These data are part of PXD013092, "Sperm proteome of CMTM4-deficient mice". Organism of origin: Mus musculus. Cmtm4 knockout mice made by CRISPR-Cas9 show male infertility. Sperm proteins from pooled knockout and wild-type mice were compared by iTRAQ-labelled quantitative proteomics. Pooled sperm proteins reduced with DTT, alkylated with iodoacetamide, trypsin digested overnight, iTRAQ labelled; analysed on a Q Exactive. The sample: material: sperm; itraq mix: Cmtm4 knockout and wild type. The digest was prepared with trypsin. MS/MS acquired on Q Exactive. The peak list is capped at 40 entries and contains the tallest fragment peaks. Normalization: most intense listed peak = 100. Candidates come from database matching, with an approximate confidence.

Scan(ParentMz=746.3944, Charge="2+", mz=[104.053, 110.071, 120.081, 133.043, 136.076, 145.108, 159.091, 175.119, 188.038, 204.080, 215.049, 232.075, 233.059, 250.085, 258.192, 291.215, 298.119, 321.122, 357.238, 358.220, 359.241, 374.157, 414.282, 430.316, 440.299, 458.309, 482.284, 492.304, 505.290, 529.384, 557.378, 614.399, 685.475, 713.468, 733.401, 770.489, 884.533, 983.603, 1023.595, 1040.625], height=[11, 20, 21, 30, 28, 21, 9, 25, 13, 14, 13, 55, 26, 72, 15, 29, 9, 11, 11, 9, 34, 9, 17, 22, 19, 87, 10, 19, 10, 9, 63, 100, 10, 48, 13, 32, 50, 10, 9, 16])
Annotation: 614.399 b5 | 458.309 b3 | 250.085 y2 | 557.378 b4 | 232.075 y2-H2O | 884.533 b8 | 713.468 b6 | 359.241 b2 | 770.489 b7 | 133.043 imm. C(cam) | 430.316 a3 | 145.108 tag ion | 440.299 b3-H2O | 1040.625 b10 | 258.192 b1 | 321.122 y3 | 104.053 imm. M | 983.603 b9 | 685.475 a6 | 1023.595 b10-NH3 | 529.384 a4
Assignment: (+144.10)-ITVVGVGNVGMAC(+57.02)A (very strong, 99%)
Chemical formula: C60[13C]3H110N17[15N]O19S2 | Monoisotopic mass: 1490.7707 Da | Share of listed intensity explained: 70% | Backbone bonds with an ion: 12 of 13 | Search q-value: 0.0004 | Source protein: L-lactate dehydrogenase C chain (Ldhc, P00342) | Location: 23-36 | Protein's organism: Mus musculus | Residues the ladder does not order: C13-A14